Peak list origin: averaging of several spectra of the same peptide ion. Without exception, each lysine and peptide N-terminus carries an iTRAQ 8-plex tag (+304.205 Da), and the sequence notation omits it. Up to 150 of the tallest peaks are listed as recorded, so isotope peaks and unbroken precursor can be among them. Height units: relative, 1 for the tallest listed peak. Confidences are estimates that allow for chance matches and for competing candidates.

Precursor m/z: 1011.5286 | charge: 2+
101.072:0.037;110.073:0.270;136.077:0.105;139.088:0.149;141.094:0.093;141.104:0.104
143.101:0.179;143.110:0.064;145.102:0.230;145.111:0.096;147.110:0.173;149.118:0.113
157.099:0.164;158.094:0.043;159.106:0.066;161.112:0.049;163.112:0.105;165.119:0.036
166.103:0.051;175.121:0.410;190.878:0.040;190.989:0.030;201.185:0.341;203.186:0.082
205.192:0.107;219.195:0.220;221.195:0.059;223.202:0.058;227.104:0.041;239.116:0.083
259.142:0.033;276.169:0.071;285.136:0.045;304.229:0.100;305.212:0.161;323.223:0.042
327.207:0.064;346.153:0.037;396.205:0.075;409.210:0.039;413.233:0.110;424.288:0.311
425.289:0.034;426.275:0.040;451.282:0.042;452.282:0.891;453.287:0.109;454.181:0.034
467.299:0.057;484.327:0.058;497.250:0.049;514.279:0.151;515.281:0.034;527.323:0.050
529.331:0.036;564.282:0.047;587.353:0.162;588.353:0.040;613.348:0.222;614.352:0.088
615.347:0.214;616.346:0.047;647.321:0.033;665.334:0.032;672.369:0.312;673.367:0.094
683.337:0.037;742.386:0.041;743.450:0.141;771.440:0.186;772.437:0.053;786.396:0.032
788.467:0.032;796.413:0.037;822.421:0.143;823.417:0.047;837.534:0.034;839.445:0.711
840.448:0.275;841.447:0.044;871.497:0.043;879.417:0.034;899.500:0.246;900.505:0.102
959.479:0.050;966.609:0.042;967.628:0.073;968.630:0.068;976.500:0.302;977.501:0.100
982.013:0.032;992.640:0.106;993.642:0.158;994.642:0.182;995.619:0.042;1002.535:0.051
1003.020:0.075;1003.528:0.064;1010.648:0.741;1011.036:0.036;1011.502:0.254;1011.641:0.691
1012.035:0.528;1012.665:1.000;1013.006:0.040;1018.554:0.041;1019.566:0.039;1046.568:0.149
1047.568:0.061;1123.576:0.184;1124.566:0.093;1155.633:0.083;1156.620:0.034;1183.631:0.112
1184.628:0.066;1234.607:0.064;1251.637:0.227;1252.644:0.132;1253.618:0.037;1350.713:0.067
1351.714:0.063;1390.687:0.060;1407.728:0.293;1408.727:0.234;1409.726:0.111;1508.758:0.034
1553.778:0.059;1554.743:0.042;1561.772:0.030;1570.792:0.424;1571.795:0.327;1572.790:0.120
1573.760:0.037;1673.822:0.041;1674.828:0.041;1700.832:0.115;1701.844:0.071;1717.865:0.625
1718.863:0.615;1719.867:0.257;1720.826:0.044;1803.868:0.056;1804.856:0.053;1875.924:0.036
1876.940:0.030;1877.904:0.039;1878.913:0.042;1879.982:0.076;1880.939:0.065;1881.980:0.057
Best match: FYGVQFHPEVTHTR
ID confidence: 0.99
Chemical formula: C87[13C]7H136N25[15N]O24 | Calculated mass: 2021.0426 Da | Explained intensity: 51% | Bonds covered: 13 of 13 | Protein: GMP synthase [glutamine-hydrolyzing] (guaA, P04079) | Protein's organism: Escherichia coli | Order not shown by the fragments: none
Interpreted peaks: 175.121 (y1); 276.169 (y2); 413.233 (y3); 514.279 (y4); 613.348 (y5); 742.386 (y6); 839.445 (y7); 976.500 (y8); 1123.576 (y9); 1251.637 (y10); 1350.713 (y11); 1407.728 (y12); 1570.792 (y13); 452.282 (b1); 615.347 (b2); 672.369 (b3); 771.440 (b4); 899.500 (b5); 1046.568 (b6); 1183.631 (b7); 158.094 (y1-NH3); 259.142 (y2-NH3); 396.205 (y3-NH3); 497.250 (y4-NH3); 822.421 (y7-NH3); 959.479 (y8-NH3); 1234.607 (y10-NH3); 1390.687 (y12-NH3); 1553.778 (y13-NH3); 796.413 (b11-H2O++); 424.288 (a1); 587.353 (a2); 743.450 (a4); 871.497 (a5); 1155.633 (a7); 1002.535 (p-H2O++); 1003.020 (p-NH3++); 157.099 (int(GV)); 227.104 (int(PE)); 239.116 (int(TH)); 285.136 (int(FH)); 564.282 (int(PEVTH)); 665.334 (int(PEVTHT)); 101.072 (imm Q); 110.073 (imm H); 136.077 (imm Y); 305.212 (whole tag); 425.289 (a1 13C); 453.287 (b1 13C); 515.281 (y4 13C); 588.353 (a2 13C); 614.352 (y5 13C); 616.346 (b2 13C); 673.367 (b3 13C); 772.437 (b4 13C); 823.417 (y7-NH3 13C); 840.448 (y7 13C); 841.447 (y7 13C2); 900.505 (b5 13C); 977.501 (y8 13C); 1003.528 (p-NH3++ 13C); 1047.568 (b6 13C); 1124.566 (y9 13C); 1156.620 (a7 13C); 1184.628 (b7 13C); 1252.644 (y10 13C); 1351.714 (y11 13C); 1408.727 (y12 13C); 1409.726 (y12 13C2); 1571.795 (y13 13C); 1572.790 (y13 13C2)

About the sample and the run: The sample was obtained from Escherichia coli. Fragmentation by HCD.